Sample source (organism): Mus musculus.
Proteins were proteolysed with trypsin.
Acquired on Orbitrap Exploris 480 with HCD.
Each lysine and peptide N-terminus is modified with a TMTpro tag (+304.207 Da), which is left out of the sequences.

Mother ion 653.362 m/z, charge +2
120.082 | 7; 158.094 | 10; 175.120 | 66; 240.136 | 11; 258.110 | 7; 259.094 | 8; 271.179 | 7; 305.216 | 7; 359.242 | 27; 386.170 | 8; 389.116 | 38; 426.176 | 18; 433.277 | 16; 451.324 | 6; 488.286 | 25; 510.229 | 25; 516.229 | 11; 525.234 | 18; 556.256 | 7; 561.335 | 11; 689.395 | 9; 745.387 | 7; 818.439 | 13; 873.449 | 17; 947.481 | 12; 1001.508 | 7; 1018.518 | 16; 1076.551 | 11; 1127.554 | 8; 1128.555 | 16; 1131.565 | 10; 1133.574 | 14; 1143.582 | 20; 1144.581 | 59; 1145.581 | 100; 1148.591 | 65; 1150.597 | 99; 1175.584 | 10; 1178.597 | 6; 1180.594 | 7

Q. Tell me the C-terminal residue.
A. Arginine, i.e. R.

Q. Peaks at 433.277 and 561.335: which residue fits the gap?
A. The interval measures 128.058 and matches glutamine (Q), residue mass 128.059.

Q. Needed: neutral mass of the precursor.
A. 1304.709 Da, where the mass equals 2 times (m/z − 1.00728).

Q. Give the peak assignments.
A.
175.12 y1 +R
359.24 y3 +AL
488.29 y4 +E
745.39 y6 +QE
873.45 y7 +Q
433.28 b1 +Q
561.34 b2 +Q
689.40 b3 +Q
818.44 b4 +E
947.48 b5 +E
1018.52 b6 +A
158.09 y1-NH3
271.18 y2-NH3
386.17 internal QQE
305.22 intact tag

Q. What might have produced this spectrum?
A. QQQEEALR
P(correct): 99%

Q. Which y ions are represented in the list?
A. y1, y3, y4, y6 and y7.